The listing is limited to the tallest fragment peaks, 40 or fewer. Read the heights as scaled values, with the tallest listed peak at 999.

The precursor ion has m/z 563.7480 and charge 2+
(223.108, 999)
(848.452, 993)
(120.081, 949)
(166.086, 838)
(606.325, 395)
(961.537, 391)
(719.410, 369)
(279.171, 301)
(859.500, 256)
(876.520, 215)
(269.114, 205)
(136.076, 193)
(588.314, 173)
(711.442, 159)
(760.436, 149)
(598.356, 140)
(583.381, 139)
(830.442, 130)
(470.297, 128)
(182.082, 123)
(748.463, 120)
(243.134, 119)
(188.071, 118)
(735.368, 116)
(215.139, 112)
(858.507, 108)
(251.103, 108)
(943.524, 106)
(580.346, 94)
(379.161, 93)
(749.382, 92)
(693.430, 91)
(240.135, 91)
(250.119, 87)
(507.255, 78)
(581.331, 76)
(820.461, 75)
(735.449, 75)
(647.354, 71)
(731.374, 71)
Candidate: KEDGDVFMW (possible, 60%)
Annotation: 120.081 is Imm-F | 240.135 is b(2)-H2O
Looks chimeric with: SYQKVIELF, 2+, precursor 563.81. Ions: 166.086 is y(1) | 251.103 is b(2) | 279.171 is y(2) | 379.161 is b(3) | 507.255 is b(4) | 606.325 is b(5) | 719.410 is b(6) | 748.463 is y(6) | 848.452 is b(7) | 876.520 is y(7) | 961.537 is b(8)

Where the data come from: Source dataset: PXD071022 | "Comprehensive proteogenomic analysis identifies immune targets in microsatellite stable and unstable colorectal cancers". Sampled organism(s): Homo sapiens. Conditions of this sample: material: primary tumor tissue (sigmoid colon); clinical group: colon adenocarcinoma; extract: HLA class I peptides (W6/32 immunoprecipitation). Protease digestion: not performed. Instrument used: Orbitrap Ascend.